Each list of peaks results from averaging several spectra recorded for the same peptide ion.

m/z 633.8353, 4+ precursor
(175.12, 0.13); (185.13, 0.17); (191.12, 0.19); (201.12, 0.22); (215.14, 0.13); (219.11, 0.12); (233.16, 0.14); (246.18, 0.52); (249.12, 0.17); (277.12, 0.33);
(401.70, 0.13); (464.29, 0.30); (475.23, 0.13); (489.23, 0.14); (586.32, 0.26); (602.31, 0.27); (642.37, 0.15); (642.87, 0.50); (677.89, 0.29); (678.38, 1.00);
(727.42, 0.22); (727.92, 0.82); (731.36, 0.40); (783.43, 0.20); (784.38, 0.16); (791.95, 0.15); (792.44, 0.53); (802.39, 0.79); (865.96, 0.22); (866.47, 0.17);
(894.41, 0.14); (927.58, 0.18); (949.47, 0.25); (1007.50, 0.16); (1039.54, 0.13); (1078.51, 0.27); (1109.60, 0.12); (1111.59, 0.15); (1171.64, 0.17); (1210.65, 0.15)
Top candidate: SGKSELEAFEVALEN(+0.98)VRPTVEVK (99%)
Explained intensity: 81%
Bond coverage: 11 of 22
Source protein: Small ribosomal subunit protein uS7 (rpsG, P02359)
Residues: 54-76
Species: Escherichia coli
Order not shown by the fragments: S1-E5, E14-N15, V16-E21, V22-K23
Peak labels: [(678.38, "y12^2"), (727.92, "y13^2"), (802.39, "b8"), (792.44, "y14^2"), (246.18, "y2"), (642.87, "y11^2"), (731.36, "b7"), (277.12, "int. FE"), (464.29, "y8^2"), (602.31, "b6"), (1078.51, "b10"), (586.32, "y10^2"), (949.47, "b9"), (201.12, "int. TV"), (865.96, "y15^2"), (783.43, "y14-H2O^2"), (191.12, "int. AF-CO"), (927.58, "y8"), (249.12, "int. FE-CO"), (185.13, "int. AL"), (866.47, "y15^2+i"), (1171.64, "y10"), (784.38, "b8-H2O"), (489.23, "b5"), (401.70, "b8^2"), (475.23, "b9^2"), (219.11, "int. AF")]

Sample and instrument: The material is from Escherichia coli. Peptides were fragmented with HCD.